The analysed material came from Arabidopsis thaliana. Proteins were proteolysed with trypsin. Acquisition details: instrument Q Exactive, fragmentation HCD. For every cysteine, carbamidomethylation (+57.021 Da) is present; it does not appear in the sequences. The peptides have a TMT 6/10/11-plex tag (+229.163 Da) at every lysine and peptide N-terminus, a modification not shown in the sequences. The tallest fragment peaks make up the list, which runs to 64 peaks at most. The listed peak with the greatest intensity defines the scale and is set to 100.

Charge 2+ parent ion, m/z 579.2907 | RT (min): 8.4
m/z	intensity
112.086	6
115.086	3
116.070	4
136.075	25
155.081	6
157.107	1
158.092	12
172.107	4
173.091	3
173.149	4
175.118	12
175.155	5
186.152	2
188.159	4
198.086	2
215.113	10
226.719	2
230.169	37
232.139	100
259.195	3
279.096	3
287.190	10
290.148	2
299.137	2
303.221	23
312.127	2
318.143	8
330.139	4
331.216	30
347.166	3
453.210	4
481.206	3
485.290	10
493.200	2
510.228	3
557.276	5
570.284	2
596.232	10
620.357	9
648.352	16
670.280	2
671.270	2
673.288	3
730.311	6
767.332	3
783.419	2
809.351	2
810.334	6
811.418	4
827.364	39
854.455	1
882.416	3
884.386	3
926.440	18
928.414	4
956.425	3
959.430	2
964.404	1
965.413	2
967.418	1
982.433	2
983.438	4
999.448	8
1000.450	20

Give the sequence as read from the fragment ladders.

The precursor appears at m/z 579.2907 with charge 2+; its neutral mass is 1156.567 Da.

y series, reading in from the C-terminus, initial value water plus a proton (19.018):
y1 175.118: +156.100 = R
y2 232.139: +57.021 = G
y3 347.166: +115.027 = D
y4 510.228: +163.062 = Y
y5 673.288: +163.060 = Y
y6 730.311: +57.023 = G
y7 827.364: +97.053 = P
The whole peptide (MH+) lies 330.21 above the last y ion, matching T with the terminal +229.16

b series, reading in from the N-terminus, initial value a proton (1.007):
b1 331.216: +330.209 = T with the terminal +229.16
b3 485.290: +154.074 = maybe G + P; order not shown
b4 648.352: +163.062 = Y
b5 811.418: +163.066 = Y
b6 926.440: +115.022 = D
From the end of the b ladder to the whole peptide (MH+, less water): 213.12 = maybe G + R, or N + V; order not shown

The peptide comes out as TPGYYDGR, calculated mass 1156.572 Da.

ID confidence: 0.99
Peaks accounted for:
ion	m/z
y1+	175.118
y2+	232.139
y3+	347.166
y4+	510.228
y5+	673.288
y6+	730.311
y7+	827.364
b1+	331.216
b3+	485.290
b4+	648.352
b5+	811.418
b6+	926.440
y1-H2O+	157.107
y1-NH3+	158.092
y2-NH3+	215.113
y3-NH3+	330.139
y4-NH3+	493.200
y7-H2O+	809.351
y7-NH3+	810.334
a1+	303.221
a4+	620.357
a5+	783.419
prec-H2O++	570.284
internal PG	155.081
internal YD	279.096
internal PGY	318.143
internal PGYY	481.206
internal PGYYD	596.232
immonium R-NH3	112.086
immonium Y	136.075
tag ion	230.169